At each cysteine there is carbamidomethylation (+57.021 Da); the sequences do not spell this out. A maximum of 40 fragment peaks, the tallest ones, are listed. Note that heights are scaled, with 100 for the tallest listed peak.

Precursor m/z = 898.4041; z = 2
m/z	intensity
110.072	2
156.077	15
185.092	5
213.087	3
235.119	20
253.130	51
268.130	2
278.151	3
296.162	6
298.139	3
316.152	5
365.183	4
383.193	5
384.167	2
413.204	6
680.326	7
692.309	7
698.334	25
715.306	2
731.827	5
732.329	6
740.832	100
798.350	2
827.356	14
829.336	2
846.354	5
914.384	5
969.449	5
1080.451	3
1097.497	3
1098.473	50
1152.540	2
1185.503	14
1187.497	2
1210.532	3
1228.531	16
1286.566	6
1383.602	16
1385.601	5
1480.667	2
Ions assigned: 156.077 is y1 +H, 253.130 is y2 +P, 384.167 is y3 +M, 827.356 is y7, 914.384 is y8 +S, 1098.473 is y10 +PS, 1185.503 is y11 +S, 1286.566 is y12 +T, 1383.602 is y13 +P, 692.309 is y13^2, 1480.667 is y14 +P, 740.832 is y14^2, 798.350 is y15^2 +D, 316.152 is b3 +LSD, 413.204 is b4 +P, 698.334 is b7 +PTS, 969.449 is b10 +PSS, 235.119 is y2-H2O, 1080.451 is y10-H2O, 731.827 is y14-H2O^2, 732.329 is y14-NH3^2, 298.139 is b3-H2O, 680.326 is b7-H2O, 185.092 is internal SP, 213.087 is internal DP, 278.151 is internal PPT-H2O, 296.162 is internal PPT, 383.193 is internal PPTS, 110.072 is immonium H
Peptide call: LSDPPTSPSSPSQMMPH, 99%
Mods: none | Elemental formula: C75H118N20O27S2 | Precursor error: +1.1 ppm | Explained intensity: 89% | Stretches of unproven order: L1-S2, P8-S9, P11-M14

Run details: Biological source: Homo sapiens. Fragmentation was done with HCD.